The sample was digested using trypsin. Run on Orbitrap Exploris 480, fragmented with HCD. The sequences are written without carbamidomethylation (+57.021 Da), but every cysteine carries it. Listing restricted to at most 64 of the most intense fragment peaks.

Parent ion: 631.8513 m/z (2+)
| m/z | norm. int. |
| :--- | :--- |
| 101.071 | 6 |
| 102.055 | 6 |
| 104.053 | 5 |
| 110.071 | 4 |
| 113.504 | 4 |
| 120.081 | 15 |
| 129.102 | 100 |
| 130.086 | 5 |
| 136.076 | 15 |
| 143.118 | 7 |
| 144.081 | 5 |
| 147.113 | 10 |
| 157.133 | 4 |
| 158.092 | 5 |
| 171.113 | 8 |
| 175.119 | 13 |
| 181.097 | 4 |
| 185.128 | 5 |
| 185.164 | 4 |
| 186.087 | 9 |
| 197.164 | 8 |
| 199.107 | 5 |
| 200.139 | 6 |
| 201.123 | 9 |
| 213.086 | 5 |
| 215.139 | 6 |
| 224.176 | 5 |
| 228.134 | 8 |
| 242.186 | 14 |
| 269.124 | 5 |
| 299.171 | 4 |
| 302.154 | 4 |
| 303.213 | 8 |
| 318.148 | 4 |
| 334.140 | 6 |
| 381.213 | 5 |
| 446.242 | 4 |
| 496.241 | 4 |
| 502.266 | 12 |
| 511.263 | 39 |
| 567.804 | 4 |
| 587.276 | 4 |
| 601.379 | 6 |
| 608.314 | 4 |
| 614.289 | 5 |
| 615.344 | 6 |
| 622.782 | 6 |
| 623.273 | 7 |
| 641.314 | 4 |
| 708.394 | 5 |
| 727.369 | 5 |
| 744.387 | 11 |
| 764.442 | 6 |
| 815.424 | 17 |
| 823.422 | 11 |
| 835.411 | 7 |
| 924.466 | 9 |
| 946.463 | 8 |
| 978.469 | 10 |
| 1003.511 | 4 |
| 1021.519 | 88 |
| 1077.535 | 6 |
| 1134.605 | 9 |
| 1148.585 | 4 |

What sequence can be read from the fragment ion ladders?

Precursor neutral mass is 1261.688 Da (m/z 631.8513, charge state 2+).

y fragments, read from the C-terminus, starting with one water and one proton (19.018):
y1 147.113: +128.095 = K
y3 381.213: +234.100 = a gap that may be A + Y, or F + S, or H + P (this step gives no order)
y4 496.241: +115.028 = D
y6 708.394: +212.153 = a gap that may be L/I + V (this step gives no order)
y7 823.422: +115.028 = D
y8 924.466: +101.044 = T
y9 1021.519: +97.053 = P
y10 1134.605: +113.086 = L/I
From the last y ion up to MH+: 128.09 = K

Reading, N- to C-terminus: KLPTD[212.153]D[234.100]K (unresolved stretches are given as masses). Any L could be I.

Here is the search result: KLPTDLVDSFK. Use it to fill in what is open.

Gap 212.153 -> LV (212.152)
Gap 234.100 -> SF (234.100)
The peptide's calculated mass is 1261.692 Da.

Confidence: 0.99
Ion assignments:
147.113: y1
381.213: y3
496.241: y4
708.394: y6
823.422: y7
924.466: y8
1021.519: y9
511.263: y9(2+)
1134.605: y10
567.804: y10(2+)
242.186: b2
129.102: y1-18
130.086: y1-17
1003.511: y9-18
224.176: b2-18
641.314: PTDLVD internal
120.081: imm(F)
Apparently also in the isolation window: GIM[+15.9949]MAELPTER, 2+, precursor 632.31. Ions: b2 171.113, y1 175.119, b3 318.148, y5 615.344, y6 744.387, y7 815.424, y8 946.463